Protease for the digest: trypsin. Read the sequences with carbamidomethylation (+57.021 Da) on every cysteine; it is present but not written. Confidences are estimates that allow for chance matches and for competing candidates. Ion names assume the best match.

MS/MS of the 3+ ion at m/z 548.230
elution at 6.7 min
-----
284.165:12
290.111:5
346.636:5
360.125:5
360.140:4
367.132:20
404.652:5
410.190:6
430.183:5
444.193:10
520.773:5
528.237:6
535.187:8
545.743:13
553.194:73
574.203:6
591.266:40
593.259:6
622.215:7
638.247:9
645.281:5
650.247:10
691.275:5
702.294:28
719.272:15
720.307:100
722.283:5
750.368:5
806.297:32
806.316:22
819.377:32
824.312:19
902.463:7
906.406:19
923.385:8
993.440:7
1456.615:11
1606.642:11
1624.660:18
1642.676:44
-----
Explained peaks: 284.165 y(2); 360.140 b(8)-H2O^2; 367.132 HGGD internal; 410.190 y(6)^2; 444.193 y(3); 535.187 b(6)-H2O; 545.743 y(9)^2; 553.194 b(6); 574.203 EFCH internal; 591.266 y(4); 650.247 b(7); 702.294 y(5)-H2O; 719.272 b(8)-H2O; 720.307 y(5); 806.297 b(9)-H2O; 819.377 y(6); 824.312 b(9); 906.406 y(7); 923.385 b(10); 993.440 y(8); 1456.615 y(13); 1642.676 p
Peptide call: GEHGGDPSSVEFCHK
Estimated probability: 99%
Modifications: only the fixed ones
Bonds covered: 9 of 14
Measured neutral mass: 1641.668 Da
Cleavage: one end was not made by the enzyme
Order not shown by the fragments: G1-E2, H3-D6, H14-K15